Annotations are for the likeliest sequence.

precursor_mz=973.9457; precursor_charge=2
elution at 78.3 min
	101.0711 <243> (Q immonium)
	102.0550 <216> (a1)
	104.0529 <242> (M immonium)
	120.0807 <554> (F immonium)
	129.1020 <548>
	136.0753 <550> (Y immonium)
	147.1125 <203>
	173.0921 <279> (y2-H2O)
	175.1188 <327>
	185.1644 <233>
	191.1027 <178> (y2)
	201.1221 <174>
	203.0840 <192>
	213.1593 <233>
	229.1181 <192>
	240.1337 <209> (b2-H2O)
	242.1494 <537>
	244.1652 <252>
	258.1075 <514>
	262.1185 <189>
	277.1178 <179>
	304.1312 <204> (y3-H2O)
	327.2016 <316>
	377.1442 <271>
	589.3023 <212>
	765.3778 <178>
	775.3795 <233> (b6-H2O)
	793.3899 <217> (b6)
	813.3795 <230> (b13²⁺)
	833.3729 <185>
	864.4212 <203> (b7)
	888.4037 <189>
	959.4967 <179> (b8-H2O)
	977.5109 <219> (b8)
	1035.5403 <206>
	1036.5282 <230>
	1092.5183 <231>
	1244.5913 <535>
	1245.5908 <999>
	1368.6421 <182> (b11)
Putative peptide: EKLC[Carbamidomethyl]YVALDFEQEMAT
Assignment confidence: 0.90
Calculated monoisotopic mass: 1945.8802 Da | Bond coverage: 6 of 15 | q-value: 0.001 | Observed mass: 1945.877 Da

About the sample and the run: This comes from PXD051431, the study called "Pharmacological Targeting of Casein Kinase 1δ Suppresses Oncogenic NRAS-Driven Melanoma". The sample analysed here came from Homo sapiens. The study asks how oncogenic NRAS Q61 mutants are stabilised in melanoma and identifies CK1δ and the deubiquitinase USP46 as regulators. Tandem affinity purification coupled to mass spectrometry was used to find interactors of FLAG-S-tagged NRAS Q61R and USP46, compared with an empty vector control, in melanoma cells. Experimental condition: material: cells; treatment: bait: FLAG-S-USP46; extract: tandem affinity purification (anti-FLAG then S-protein). Proteins were cut into peptides with trypsin. Run on Q Exactive, fragmented with HCD.